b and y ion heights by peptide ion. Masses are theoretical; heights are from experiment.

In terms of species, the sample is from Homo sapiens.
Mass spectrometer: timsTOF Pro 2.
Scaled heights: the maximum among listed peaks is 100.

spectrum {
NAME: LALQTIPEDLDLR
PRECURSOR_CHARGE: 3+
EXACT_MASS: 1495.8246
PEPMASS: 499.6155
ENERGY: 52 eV
288.2030(100.00) [y2],298.2125(42.68) [b3],516.3140(36.94) [y4],527.3188(29.93) [b5],
631.3409(16.56) [y5],760.3835(37.57) [y6],857.4363(22.29) [y7]
}

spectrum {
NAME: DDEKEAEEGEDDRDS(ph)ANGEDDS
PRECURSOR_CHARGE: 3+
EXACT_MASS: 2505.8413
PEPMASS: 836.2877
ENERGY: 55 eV
221.0768(76.61) [y2],231.0612(66.94) [b2],309.1243(54.83) [b5(2+)],336.1038(77.44) [y3],
360.1038(58.89) [b3],409.1642(35.47) [b7(2+)],465.1464(33.86) [y4],473.6855(64.50) [b8(2+)],
488.1987(36.28) [b4],502.1962(99.17) [b9(2+)],522.1678(41.14) [y5],617.2413(62.89) [b5],
624.2310(39.53) [b11(2+)],636.2108(35.47) [y6],688.2177(56.45) [y12(2+)],688.2784(50.83) [b6],
759.7950(66.94) [b13(2+)],817.3085(54.83) [b14(2+)],817.3210(86.28) [b7],874.2462(17.74) [y8],
900.8076(41.94) [b15(2+)],936.3262(33.06) [b16(2+)],946.3636(40.33) [b8],993.3477(100.00) [b17(2+)],
1003.3851(40.33) [b9],1010.3322(43.55) [y18(2+)],1021.8584(81.45) [b18(2+)],1086.3796(69.34) [b19(2+)],
1132.4276(23.39) [b10],1143.8932(58.06) [b20(2+)],1145.3743(16.13) [y10],1201.4066(41.94) [b21(2+)],
1247.4546(19.36) [b11],1375.4281(48.39) [y12],1504.4707(46.78) [y13],1518.5826(20.97) [b13],
1871.6451(8.06) [b16]
}

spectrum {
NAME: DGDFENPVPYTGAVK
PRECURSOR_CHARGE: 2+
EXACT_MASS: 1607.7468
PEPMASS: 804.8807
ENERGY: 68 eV
173.0557(7.07) [b2],246.1812(7.00) [y2],288.0826(32.71) [b3],317.2183(8.81) [y3],
374.2398(10.90) [y4],435.1510(5.49) [b4],475.2875(10.47) [y5],564.1936(9.31) [b5],
638.3508(3.61) [y6],678.2366(11.99) [b6],735.4036(100.00) [y7],775.2893(7.51) [b7],
834.4720(9.24) [y8],874.3577(3.39) [b8],931.5247(32.57) [y9],971.4105(2.02) [b9],
1045.5676(12.93) [y10],1174.6102(5.34) [y11],1321.6787(1.66) [y12],1436.7056(3.25) [y13],
1462.6486(2.74) [b14]
}

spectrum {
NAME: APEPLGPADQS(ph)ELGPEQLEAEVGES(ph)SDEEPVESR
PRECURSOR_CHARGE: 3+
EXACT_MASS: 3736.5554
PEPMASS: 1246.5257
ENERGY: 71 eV
262.1510(24.83) [y2],298.1397(20.89) [b3],391.1936(20.65) [y3],395.1925(14.15) [b4],
423.2036(11.37) [y7(2+)],490.2620(9.52) [y4],508.2766(24.37) [b5],565.2980(15.08) [b6],
587.3148(100.00) [y5],662.3508(25.29) [b7],716.3574(30.86) [y6],733.3879(14.84) [b8],
845.4000(5.34) [y7],848.4149(11.14) [b9],960.4269(11.60) [y8],976.4734(7.19) [b10],
1214.4573(16.00) [y10],1233.5314(9.28) [y22(2+)],1381.5519(20.42) [y24(2+)],1400.5214(9.52) [y12],
1587.1396(6.26) [y28(2+)],1615.6503(14.61) [y29(2+)]
}

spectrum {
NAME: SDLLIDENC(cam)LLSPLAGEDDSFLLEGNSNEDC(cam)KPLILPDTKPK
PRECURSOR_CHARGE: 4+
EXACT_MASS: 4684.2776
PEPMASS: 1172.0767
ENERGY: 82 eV
244.1656(71.58) [y2],316.1503(100.00) [b3],343.1976(55.86) [y6(2+)],429.2344(25.49) [b4],
473.3082(90.19) [y4],542.3184(67.63) [b5],588.3351(44.12) [y5],685.3879(64.70) [y6],
762.9263(76.46) [y13(2+)],798.4720(50.00) [y7],985.0066(45.09) [y17(2+)],1013.5173(39.21) [y18(2+)],
1060.4615(29.42) [b9],1121.6929(26.46) [y10],1134.5807(48.05) [y20(2+)],1173.5457(54.88) [b10],
1191.1227(50.00) [y21(2+)],1286.6296(48.05) [b11],1373.6617(56.88) [b12],1516.2319(31.37) [y27(2+)],
1608.2925(21.57) [y29(2+)],1767.9309(9.80) [y15]
}

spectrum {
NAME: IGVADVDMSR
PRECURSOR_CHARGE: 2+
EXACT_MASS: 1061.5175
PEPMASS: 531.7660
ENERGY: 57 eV
171.1128(81.05) [b2],175.1190(100.00) [y1],262.1510(78.96) [y2],393.1915(97.90) [y3],
508.2184(64.21) [y4],607.2868(54.74) [y5],722.3138(46.31) [y6],793.3509(62.11) [y7],
892.4193(45.26) [y8],949.4407(68.41) [y9]
}

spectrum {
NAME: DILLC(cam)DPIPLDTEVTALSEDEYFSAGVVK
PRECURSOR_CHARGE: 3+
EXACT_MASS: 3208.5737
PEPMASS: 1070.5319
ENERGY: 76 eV
229.1183(89.45) [b2],246.1812(64.21) [y2],342.2024(62.11) [b3],455.2864(64.21) [b4],
473.3082(41.06) [y5],560.3402(11.58) [y6],615.3171(23.16) [b5],707.4086(52.64) [y7],
722.3538(100.00) [y13(2+)],730.3440(51.56) [b6],808.3961(44.21) [y15(2+)],827.3968(33.69) [b7],
870.4720(27.37) [y8],940.4808(22.11) [b8],999.5146(28.42) [y9],1114.5415(58.94) [y10],
1135.5574(39.99) [y21(2+)],1150.6177(12.63) [b10],1243.5841(55.81) [y11],1330.6161(22.11) [y12],
1366.6923(68.41) [b12],1443.7002(24.21) [y13],1514.7373(24.21) [y14]
}

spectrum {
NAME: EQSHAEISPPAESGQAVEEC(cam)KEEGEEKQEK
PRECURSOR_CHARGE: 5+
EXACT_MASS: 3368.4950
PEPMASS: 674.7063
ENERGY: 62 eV
258.1085(14.62) [b2],341.6432(50.29) [b6(2+)],345.1405(54.98) [b3],398.1852(45.02) [b7(2+)],
404.2140(47.36) [y3],424.2114(49.12) [y7(2+)],482.1994(100.00) [b4],490.2276(39.77) [b9(2+)],
532.3090(43.29) [y4],553.2365(60.25) [b5],553.2540(18.13) [y9(2+)],617.3015(26.32) [y10(2+)],
661.3515(29.25) [y5],682.2791(63.72) [b6],795.3632(42.70) [b7],826.3594(28.66) [y13(2+)],
847.4156(33.91) [y7],875.8936(26.32) [y14(2+)],882.3952(31.57) [b8],911.4122(61.43) [y15(2+)],
976.4582(16.37) [y8],1105.5007(37.43) [y9],1111.9895(39.77) [y19(2+)],1147.5081(5.85) [y20(2+)],
1233.5957(14.62) [y10],1393.6263(12.28) [y11],1522.6689(31.57) [y12],1651.7115(5.85) [y13],
1750.7800(29.25) [y14]
}

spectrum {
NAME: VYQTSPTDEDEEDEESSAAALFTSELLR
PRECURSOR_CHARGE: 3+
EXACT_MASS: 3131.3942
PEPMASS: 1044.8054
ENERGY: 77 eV
401.2871(75.98) [y3],617.3617(65.33) [y5],718.4094(52.00) [y6],865.4778(100.00) [y7],
1120.6361(30.66) [y10],1191.6732(86.67) [y11]
}

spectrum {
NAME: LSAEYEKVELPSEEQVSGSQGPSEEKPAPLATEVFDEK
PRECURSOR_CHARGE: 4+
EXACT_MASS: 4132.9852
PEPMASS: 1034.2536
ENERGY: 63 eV
201.1234(17.81) [b2],272.1605(20.29) [b3],276.1554(30.64) [y2],391.1823(36.04) [y3],
401.2031(51.37) [b4],525.2611(19.67) [b9(2+)],538.2507(26.29) [y4],564.2664(20.70) [b5],
574.7953(21.95) [y10(2+)],581.8032(16.56) [b10(2+)],610.3139(21.53) [y11(2+)],630.3295(12.21) [b11(2+)],
637.3192(38.31) [y5],658.8403(20.50) [y12(2+)],673.8455(12.21) [b12(2+)],693.3090(36.04) [b6],
722.8878(20.50) [y13(2+)],738.3668(18.84) [b13(2+)],766.3618(32.50) [y6],787.4091(4.56) [y14(2+)],
802.8881(30.03) [b14(2+)],821.4039(18.23) [b7],851.9304(9.73) [y15(2+)],866.9174(39.55) [b15(2+)],
867.4094(71.00) [y7],895.4464(16.15) [y16(2+)],916.4517(33.13) [b16(2+)],920.4724(18.02) [b8],
938.4465(20.08) [y8],943.9727(12.42) [y17(2+)],959.9677(14.70) [b17(2+)],972.4835(55.71) [y18(2+)],
988.4784(12.21) [b18(2+)],1031.9944(13.45) [b19(2+)],1036.5128(11.80) [y19(2+)],1049.5150(62.30) [b9],
1051.5306(12.01) [y9],1080.0288(13.45) [y20(2+)],1096.0237(13.45) [b20(2+)],1108.5396(31.47) [y21(2+)],
1124.5344(5.80) [b21(2+)],1148.5834(27.54) [y10],1152.0555(77.00) [y22(2+)],1162.5990(100.00) [b10],
1201.5897(6.83) [y23(2+)],1219.6205(9.11) [y11],1259.6519(1.86) [b11],1265.6190(13.05) [y24(2+)],
1281.0981(7.04) [b24(2+)],1316.6732(13.45) [y12],1330.1403(12.84) [y25(2+)],1345.6194(11.80) [b25(2+)],
1346.6838(10.56) [b12],1394.6616(12.21) [y26(2+)],1409.6669(4.97) [b26(2+)],1438.1776(11.18) [y27(2+)],
1444.7682(12.63) [y13],1475.7264(13.24) [b13],1486.7040(9.52) [y28(2+)],1573.8108(4.35) [y14],
1598.7803(5.18) [b30(2+)],1604.7690(10.97) [b14],1607.7673(2.07) [y30(2+)],1732.8276(8.70) [b15],
1749.3440(8.07) [b33(2+)],1831.8960(6.83) [b16],1886.9382(5.18) [y17],1943.9597(4.56) [y18],
1975.9495(1.86) [b18]
}